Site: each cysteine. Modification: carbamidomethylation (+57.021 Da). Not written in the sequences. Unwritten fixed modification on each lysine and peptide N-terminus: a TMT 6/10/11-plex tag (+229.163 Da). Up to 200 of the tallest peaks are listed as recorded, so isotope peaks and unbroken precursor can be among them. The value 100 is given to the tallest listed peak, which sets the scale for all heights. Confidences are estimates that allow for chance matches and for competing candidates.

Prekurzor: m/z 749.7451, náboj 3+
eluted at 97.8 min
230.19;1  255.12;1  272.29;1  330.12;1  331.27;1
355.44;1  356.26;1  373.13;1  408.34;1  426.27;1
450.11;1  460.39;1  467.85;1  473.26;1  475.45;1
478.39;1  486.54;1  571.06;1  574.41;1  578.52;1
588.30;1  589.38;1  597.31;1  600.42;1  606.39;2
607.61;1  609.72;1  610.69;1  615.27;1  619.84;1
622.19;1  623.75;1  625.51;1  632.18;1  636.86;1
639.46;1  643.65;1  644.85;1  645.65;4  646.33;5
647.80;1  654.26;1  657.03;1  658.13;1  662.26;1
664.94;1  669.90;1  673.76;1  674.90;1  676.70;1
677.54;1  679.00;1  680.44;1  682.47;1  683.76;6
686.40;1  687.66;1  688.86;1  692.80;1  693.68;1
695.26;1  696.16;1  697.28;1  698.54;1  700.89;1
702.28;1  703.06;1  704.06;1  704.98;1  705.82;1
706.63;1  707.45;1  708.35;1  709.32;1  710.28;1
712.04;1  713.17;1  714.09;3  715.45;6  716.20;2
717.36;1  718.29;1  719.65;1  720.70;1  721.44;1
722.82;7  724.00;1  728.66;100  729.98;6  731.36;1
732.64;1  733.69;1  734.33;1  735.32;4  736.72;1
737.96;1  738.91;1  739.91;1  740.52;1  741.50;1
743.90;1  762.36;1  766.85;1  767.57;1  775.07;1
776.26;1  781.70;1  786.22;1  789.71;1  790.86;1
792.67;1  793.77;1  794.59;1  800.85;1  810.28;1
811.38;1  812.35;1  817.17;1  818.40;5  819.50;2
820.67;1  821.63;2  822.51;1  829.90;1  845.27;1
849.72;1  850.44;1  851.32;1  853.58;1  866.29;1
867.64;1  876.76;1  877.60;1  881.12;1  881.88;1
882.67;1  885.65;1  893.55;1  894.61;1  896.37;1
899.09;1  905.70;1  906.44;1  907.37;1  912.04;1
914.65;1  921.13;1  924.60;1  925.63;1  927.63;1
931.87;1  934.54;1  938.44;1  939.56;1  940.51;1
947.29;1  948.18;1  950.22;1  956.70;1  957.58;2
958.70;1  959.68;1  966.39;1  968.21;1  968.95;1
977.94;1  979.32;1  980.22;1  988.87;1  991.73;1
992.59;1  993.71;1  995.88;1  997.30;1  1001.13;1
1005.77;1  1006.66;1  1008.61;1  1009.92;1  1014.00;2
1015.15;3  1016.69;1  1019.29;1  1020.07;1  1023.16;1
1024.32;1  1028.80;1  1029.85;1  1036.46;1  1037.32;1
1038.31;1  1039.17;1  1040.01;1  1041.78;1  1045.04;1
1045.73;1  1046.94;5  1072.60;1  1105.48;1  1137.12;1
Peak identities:
715.45 y10^2
818.40 b5
646.33 b7^2 +KD
819.50 b5 M+1
Sequence: TFQPDKDM(+15.99)LPNLTPR (confidence 0.90)
Modifications: oxidation on M8
Elemental formula: C94[13C]8H165N23[15N]2O29S
Mass error: -0.0 ppm
Bond coverage: 2 of 14
Source protein: dihydropyrimidine dehydrogenase (NADP(+)) (PAPYR_2780, A0ABQ8UP25)
Location: 567-581
Organism: Paratrimastix pyriformis
Stretches of unproven order: T1-D5, K6-D7, M8-R15

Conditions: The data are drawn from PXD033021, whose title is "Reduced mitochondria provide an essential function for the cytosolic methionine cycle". The biological material was derived from Paratrimastix pyriformis. Proteins were proteolysed with trypsin. Measured on Orbitrap Fusion (CID). Fragments were measured at unit resolution, so match them within 0.5 m/z.